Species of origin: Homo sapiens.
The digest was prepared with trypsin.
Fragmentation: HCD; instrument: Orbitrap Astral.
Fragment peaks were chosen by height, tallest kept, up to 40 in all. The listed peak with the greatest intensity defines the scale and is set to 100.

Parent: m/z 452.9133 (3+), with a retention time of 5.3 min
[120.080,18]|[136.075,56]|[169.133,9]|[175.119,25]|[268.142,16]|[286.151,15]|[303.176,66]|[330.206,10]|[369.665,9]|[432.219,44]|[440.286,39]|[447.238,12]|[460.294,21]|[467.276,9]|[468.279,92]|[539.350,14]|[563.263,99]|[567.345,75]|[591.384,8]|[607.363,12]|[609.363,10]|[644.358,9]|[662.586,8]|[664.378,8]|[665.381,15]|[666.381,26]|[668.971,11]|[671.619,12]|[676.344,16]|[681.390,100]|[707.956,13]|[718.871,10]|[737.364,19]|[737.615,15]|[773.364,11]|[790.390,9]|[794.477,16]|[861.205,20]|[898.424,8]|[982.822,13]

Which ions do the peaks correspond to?
175.119 is y1+; 303.176 is y2+; 432.219 is y3+; 563.263 is y4+; 676.344 is y5+; 790.390 is y6+; 468.279 is b1+; 567.345 is b2+; 681.390 is b3+; 794.477 is b4+; 286.151 is y2-NH3+; 773.364 is y6-NH3+; 440.286 is a1+; 539.350 is a2+; 447.238 is precursor-NH3+++; 136.075 is Y immonium

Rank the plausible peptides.
[TMTpro]-YVNLMEQR
Confidence: confident

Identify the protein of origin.
1-phosphatidylinositol 4,5-bisphosphate phosphodiesterase beta-1 (PLCB1, Q9NQ66), residues 816 to 823.

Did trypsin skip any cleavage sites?
No missed sites.

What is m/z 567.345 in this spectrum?
The m/z 567.345 peak is b2+, meaning the first 2 residues (YV), charge 1+.